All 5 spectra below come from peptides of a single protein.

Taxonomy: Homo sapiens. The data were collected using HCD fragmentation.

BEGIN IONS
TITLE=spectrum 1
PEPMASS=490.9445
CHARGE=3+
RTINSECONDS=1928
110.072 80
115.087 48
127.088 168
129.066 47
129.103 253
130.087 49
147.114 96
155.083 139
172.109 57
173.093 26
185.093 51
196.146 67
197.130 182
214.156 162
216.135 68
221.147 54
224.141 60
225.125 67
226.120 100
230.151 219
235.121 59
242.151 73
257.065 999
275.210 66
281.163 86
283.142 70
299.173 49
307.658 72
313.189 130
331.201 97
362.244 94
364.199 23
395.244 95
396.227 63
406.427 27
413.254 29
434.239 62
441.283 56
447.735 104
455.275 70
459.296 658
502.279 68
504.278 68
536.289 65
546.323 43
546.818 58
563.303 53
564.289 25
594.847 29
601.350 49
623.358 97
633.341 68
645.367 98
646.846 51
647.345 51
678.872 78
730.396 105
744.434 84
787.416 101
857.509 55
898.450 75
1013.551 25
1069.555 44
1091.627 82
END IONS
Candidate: PQGPPHLVADPSKK
Certainty: 0.99
Lower-ranked matches: nothing close
Labelled peaks:
mz,ion
110.072,immonium H
129.103,y1-H2O
130.087,y1-NH3
147.114,y1
221.147,y4-H2O++
226.120,b2
230.151,y4++
275.210,y2
283.142,b3
307.658,b6++
313.189,int PSK
362.244,y3
364.199,b7++
441.283,y4-H2O
459.296,y4
546.323,y10++
594.847,y11++
623.358,y12++
633.341,int PHLVAD
645.367,y6
678.872,y13-NH3++
744.434,y7
857.509,y8
1091.627,y10

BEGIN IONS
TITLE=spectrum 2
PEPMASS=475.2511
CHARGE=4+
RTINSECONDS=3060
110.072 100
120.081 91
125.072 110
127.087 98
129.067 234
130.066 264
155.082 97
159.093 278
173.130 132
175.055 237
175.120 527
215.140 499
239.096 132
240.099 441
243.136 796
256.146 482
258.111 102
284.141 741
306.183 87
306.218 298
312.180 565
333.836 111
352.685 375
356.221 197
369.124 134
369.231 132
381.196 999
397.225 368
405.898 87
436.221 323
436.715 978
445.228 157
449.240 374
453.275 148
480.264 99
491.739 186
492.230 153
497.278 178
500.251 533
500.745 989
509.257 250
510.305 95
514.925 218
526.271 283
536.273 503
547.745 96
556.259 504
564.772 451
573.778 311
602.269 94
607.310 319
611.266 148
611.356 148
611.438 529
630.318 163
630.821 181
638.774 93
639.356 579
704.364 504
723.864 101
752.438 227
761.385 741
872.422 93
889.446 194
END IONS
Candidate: LELPWLEQQGPASHHR
Certainty: 0.99
Lower-ranked matches: nothing close
Labelled peaks:
mz,ion
110.072,immonium H
127.087,int GP-CO
155.082,int GP
159.093,immonium W
175.120,y1
215.140,a2
240.099,int EQ-H2O
243.136,b2
256.146,int PW-CO
258.111,int EQ
284.141,int PW
312.180,y2
352.685,y6++
356.221,b3
381.196,y7++
397.225,int LPW
436.221,y8-H2O++
436.715,y8-NH3++
445.228,y8++
449.240,y3
453.275,b4
500.251,y9-H2O++
500.745,y9-NH3++
509.257,y9++
514.925,y13+++
526.271,int ELPW
536.273,y4
564.772,y10-H2O++
573.778,y10++
607.310,y5
611.356,a5
630.318,y11++
630.821,y11++ M+1
639.356,b5
704.364,y6
752.438,b6
761.385,y7
872.422,y8-NH3
889.446,y8

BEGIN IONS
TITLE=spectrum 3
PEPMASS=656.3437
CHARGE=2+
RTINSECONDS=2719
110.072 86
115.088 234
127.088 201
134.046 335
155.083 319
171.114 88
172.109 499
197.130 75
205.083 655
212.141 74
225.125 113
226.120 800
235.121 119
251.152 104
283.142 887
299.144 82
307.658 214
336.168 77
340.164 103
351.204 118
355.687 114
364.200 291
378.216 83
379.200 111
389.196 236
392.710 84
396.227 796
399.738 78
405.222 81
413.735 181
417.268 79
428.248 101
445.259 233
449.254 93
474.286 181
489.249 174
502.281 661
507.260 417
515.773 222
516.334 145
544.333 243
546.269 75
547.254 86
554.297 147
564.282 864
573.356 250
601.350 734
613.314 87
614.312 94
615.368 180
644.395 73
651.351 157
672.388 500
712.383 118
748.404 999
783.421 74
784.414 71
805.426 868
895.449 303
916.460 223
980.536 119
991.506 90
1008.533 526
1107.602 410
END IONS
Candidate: [Gln->pyro-Glu]-QLGPQGPPHLVAD
Certainty: 0.99
Lower-ranked matches: nothing close
Labelled peaks:
mz,ion
110.072,immonium H
127.088,int GP-CO
134.046,y1
155.083,int GP
171.114,int LG
197.130,a2
205.083,y2
225.125,b2
226.120,int PQ
235.121,int PH
251.152,int HL
283.142,int GPQ
340.164,int GPQG
351.204,a4
379.200,b4
389.196,int GPPH
396.227,int LGPQ
445.259,int PPHL
489.249,b5-H2O
507.260,b5
515.773,y10++
546.269,b6-H2O
547.254,b6-NH3
554.297,y5
564.282,b6
614.312,int PQGPPH
615.368,int PPHLVA
651.351,y6
748.404,y7
805.426,y8
895.449,b9
916.460,y9-NH3
980.536,a10
991.506,b10-NH3
1008.533,b10
1107.602,b11

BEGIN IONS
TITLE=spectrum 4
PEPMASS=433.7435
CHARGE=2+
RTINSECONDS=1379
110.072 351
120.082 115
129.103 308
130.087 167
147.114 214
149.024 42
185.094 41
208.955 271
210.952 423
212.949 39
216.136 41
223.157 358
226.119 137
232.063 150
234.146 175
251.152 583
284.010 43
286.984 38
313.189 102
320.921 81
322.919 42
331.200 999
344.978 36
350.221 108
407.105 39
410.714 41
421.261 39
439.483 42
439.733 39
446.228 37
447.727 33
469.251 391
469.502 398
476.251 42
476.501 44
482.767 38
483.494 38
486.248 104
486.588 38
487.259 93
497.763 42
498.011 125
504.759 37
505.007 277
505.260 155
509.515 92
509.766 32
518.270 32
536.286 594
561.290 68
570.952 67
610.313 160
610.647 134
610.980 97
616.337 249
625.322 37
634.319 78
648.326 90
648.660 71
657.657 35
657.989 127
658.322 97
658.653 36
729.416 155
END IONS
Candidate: HLVADPSK
Certainty: 0.99
Lower-ranked matches: nothing close
Labelled peaks:
mz,ion
110.072,immonium H
129.103,y1-H2O
130.087,y1-NH3
147.114,y1
185.094,int PS
216.136,y2-H2O
223.157,a2
234.146,y2
251.152,b2
313.189,y3-H2O
331.200,y3
350.221,b3
421.261,b4
446.228,y4
518.270,b5-H2O
536.286,b5
616.337,y6
729.416,y7

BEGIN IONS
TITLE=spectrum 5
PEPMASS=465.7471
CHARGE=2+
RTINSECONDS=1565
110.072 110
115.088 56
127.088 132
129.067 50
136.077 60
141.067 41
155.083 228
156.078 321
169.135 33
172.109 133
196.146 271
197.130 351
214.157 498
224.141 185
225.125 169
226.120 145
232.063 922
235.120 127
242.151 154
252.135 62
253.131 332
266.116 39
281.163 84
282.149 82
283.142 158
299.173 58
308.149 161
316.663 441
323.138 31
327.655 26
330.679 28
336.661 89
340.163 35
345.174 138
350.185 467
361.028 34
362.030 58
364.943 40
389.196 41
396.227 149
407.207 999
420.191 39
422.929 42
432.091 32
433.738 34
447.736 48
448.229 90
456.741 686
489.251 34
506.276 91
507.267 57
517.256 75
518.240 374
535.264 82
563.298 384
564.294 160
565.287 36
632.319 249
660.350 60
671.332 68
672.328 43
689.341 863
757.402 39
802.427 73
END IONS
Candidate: QLGPQGPPH
Certainty: 0.99
Lower-ranked matches: nothing close
Labelled peaks:
mz,ion
110.072,immonium H
127.088,int GP-CO
155.083,int GP
156.078,y1
214.157,a2
224.141,b2-H2O
225.125,b2-NH3
226.120,int PQ
235.120,y2-H2O
242.151,b2
252.135,int GPP
253.131,y2
281.163,b3-H2O
282.149,b3-NH3
283.142,int GPQ
299.173,b3
308.149,y6-NH3++
316.663,y6++
336.661,y7-NH3++
340.163,int GPQG
345.174,y7++
350.185,y3
389.196,y4-H2O
396.227,b4
407.207,y4
456.741,precursor-H2O++
506.276,b5-H2O
518.240,y5-NH3
535.264,y5
563.298,b6-H2O
632.319,y6
660.350,b7-H2O
689.341,y7
757.402,b8-H2O
802.427,y8

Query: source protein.
Gastrin (GAST, P01350).

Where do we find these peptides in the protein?
LELPWLEQQGPASHHR (42-57), QLGPQGPPH (59-67), QLGPQGPPHLVAD (59-71), PQGPPHLVADPSKK (62-75), HLVADPSK (67-74).

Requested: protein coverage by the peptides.
Sequence coverage: 33/101 residues, 33%.